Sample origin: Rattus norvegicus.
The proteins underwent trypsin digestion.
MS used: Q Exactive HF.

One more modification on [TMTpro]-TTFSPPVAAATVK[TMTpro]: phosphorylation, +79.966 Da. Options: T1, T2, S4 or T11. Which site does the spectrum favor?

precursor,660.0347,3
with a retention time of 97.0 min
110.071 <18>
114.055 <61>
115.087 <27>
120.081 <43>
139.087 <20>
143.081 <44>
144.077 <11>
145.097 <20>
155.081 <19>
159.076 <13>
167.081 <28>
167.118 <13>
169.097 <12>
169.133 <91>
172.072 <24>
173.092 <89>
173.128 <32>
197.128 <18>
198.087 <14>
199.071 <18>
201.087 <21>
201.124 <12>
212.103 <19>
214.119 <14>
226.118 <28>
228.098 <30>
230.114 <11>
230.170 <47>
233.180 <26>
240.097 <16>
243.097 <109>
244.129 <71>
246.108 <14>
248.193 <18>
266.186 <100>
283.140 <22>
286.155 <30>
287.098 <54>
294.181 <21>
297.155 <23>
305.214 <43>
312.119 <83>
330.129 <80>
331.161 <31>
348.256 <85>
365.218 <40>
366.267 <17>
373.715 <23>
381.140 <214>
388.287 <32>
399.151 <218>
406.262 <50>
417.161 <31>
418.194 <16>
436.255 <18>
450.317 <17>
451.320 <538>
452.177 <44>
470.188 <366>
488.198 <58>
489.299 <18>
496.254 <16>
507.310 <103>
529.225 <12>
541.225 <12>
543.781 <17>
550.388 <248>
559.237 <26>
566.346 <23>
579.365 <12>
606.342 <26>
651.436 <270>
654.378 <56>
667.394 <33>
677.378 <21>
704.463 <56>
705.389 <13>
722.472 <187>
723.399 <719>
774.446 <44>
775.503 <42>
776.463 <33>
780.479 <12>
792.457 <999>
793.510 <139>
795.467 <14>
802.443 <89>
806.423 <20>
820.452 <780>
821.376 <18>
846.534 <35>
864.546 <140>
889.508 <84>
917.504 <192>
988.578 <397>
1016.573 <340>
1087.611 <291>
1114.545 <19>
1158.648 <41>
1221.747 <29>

S4 carries the modification: [TMTpro]-TTFS[Phospho]PPVAAATVK[TMTpro]. A fit to b_2 at 507.310 and b_3 at 654.378 is obtained with S4 and not with T2. Evidence: b_1 at 406.262, b_2 at 507.310 and b_3 at 654.378. Fits S4. Does not fit T1. Looking at y_3 at 651.436, y_4 at 722.472 and y_6 at 864.546, the match is with S4, not with T11.

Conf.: almost certain
What each peak is:
115.087	internal AA-28
120.081	immonium F
143.081	internal AA
145.097	internal AT-28
155.081	internal AT-18
169.133	internal PV-28
173.092	internal AT
173.128	internal TV-28
197.128	internal PV
201.124	internal TV
214.119	internal AAA
226.118	internal AAT-18
244.129	internal AAT
294.181	internal PPV
305.214	intact tag
365.218	internal PPVA
406.262	b_1
436.255	internal PPVAA
451.320	y_1
489.299	b_2-18
507.310	b_2
550.388	y_2
579.365	y_9(2+)
651.436	y_3
654.378	b_3
704.463	y_4-18
722.472	y_4
723.399	b_4-98
775.503	y_5-18
793.510	y_5
820.452	b_5-98
821.376	b_4
846.534	y_6-18
864.546	y_6
917.504	b_6-98
1016.573	b_7-98
1087.611	b_8-98
1114.545	b_7
1158.648	b_9-98